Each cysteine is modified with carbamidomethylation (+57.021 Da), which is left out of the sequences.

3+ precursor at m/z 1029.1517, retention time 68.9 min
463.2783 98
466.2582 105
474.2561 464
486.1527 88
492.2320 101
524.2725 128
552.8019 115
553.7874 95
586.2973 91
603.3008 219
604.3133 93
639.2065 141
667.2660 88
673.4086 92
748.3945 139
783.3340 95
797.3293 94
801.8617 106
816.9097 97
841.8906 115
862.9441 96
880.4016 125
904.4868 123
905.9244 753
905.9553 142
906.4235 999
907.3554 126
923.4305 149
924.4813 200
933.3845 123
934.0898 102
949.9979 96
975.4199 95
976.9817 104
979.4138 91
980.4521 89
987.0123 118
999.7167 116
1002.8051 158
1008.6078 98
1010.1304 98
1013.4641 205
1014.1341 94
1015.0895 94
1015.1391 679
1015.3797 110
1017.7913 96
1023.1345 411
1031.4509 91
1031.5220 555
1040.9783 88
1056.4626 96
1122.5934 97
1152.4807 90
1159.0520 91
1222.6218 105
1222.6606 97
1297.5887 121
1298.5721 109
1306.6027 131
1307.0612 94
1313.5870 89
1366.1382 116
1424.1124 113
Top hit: KIGYASQGVAFVPISGWHGDNM(ox)IEPTEK with a calcium ion in place of two protons (+37.947 Da); the site is not settled
Probability correct: 35%
Peak labels: 474.2561 = y4 | 603.3008 = y5 | 748.3945 = b7 | 904.4868 = b9 | 949.9979 = b18++ | 1122.5934 = b11 | 1297.5887 = b24-H2O++ | 1306.6027 = b24++

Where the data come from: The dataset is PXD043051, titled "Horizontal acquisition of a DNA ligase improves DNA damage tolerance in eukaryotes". In terms of species, the sample is from Adineta vaga. The sample: material: whole animal soluble protein extract. The sample was digested using trypsin. Acquisition instrument: timsTOF Pro.